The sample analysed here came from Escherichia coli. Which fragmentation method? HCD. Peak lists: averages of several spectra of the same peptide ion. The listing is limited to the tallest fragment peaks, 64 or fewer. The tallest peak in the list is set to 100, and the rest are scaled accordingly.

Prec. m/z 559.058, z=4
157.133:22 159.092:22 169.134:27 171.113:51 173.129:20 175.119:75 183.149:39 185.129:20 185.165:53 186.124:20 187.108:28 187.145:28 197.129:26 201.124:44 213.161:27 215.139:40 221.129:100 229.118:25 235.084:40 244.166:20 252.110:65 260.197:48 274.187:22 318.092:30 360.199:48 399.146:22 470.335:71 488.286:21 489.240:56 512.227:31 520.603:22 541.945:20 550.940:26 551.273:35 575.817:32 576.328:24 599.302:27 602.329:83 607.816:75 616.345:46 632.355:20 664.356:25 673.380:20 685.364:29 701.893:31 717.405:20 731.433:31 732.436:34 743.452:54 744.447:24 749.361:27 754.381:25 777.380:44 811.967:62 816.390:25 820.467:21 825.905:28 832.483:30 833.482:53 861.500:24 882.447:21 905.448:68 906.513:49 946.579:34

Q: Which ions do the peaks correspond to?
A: 187.145 [y3²⁺] | 235.084 [b2-NH3] | 252.110 [b2] | 260.197 [y2] | 360.199 [int. M(ox)LV] | 399.146 [b3] | 470.335 [y4] | 512.227 [b4] | 550.940 [b14³⁺] | 551.273 [b14³⁺ iso1] | 599.302 [b11-NH3²⁺] | 607.816 [b11²⁺] | 664.356 [b12²⁺] | 743.452 [y6] | 744.447 [y6 iso1] | 811.967 [y14²⁺] | 825.905 [b14²⁺] | 861.500 [y15²⁺] | 882.447 [b15²⁺] | 906.513 [y7]

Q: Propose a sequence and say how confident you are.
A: {"NHM(ox)LVGGVRPHLYC(cam)LPILK": "99%"}

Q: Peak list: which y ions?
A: y2, y3, y4, y6, y7, y14 and y15.

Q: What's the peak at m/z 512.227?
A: Ion: b4. m/z: 512.227. Corresponds to the first 4 residues (NHML), charge 1+.